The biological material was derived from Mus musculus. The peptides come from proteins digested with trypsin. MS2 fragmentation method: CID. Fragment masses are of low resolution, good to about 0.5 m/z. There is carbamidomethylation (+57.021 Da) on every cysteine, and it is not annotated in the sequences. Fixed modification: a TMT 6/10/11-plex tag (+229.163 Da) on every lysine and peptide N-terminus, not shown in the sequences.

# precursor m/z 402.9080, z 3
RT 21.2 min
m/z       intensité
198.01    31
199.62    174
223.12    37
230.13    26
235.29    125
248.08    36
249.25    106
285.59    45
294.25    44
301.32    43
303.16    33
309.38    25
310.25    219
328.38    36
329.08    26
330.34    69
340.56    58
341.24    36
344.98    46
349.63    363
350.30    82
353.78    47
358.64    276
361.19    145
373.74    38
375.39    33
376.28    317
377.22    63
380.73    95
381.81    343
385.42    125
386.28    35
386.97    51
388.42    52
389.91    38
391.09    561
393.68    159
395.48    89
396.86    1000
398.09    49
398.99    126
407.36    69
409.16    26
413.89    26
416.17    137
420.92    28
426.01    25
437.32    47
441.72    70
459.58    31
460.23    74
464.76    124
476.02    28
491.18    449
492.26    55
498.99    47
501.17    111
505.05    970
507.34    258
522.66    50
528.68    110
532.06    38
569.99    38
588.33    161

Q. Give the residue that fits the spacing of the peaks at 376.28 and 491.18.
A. Here the gap is 114.90, a match for aspartate (D) with its residue mass of 115.03.

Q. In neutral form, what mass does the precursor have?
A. Result 1205.702 Da; calc: (m/z − 1.00728) × 3.

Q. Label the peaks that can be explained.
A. y1 at 376.28, y2 at 491.18, y3++ at 310.25, b1 at 329.08, b3 at 501.17, b4 at 588.33, b5++ at 358.64, b6++ at 416.17, b5-H2O++ at 349.63, p-H2O+++ at 396.86, y1 isotope at 377.22, y2 isotope at 492.26

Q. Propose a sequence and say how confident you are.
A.
1. VATSQDK	fairly confident, 95%